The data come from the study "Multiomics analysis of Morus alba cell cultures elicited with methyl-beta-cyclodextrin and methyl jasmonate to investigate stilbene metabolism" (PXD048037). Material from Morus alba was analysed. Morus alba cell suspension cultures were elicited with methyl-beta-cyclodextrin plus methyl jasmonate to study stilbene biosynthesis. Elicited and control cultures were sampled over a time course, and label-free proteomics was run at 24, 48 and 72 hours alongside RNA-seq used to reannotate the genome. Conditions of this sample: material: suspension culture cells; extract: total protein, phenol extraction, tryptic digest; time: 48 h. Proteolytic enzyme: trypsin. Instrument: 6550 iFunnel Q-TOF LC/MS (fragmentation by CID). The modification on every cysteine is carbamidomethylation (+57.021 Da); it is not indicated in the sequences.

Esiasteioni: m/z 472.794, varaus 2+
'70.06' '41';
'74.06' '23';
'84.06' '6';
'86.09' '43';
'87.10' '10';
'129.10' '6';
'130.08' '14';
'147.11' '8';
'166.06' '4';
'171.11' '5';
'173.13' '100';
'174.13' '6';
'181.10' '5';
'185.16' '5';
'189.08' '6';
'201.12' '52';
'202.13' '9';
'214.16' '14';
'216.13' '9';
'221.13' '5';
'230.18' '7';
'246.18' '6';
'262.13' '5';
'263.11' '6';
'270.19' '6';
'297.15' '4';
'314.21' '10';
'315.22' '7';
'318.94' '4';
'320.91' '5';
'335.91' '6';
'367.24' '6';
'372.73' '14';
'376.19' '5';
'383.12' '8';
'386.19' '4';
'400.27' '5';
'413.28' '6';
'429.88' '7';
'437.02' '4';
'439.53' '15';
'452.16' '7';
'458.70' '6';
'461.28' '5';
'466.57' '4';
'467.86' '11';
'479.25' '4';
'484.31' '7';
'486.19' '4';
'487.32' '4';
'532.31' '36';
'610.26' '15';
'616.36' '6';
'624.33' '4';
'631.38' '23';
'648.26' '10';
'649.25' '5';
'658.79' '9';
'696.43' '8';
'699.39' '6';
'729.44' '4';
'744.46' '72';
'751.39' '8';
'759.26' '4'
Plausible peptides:
#1 TVIVASGAVK | 99%
PTMs: none
Chemical formula: C42H77N11O13
Calculated monoisotopic mass: 943.5702 Da
Cleavages seen: 6 of 9
Measured neutral mass: 943.573 Da
Residues whose order the peaks leave open: T1-V2, S6-A8
Identified fragments: 74.06 a1, 86.09 immonium L/I, 130.08 y1-NH3, 147.11 y1, 171.11 internal VA, 173.13 a2, 201.12 b2, 246.18 y2, 314.21 b3, 413.28 b4, 461.28 y5, 484.31 b5, 532.31 y6, 631.38 y7, 699.39 b8, 744.46 y8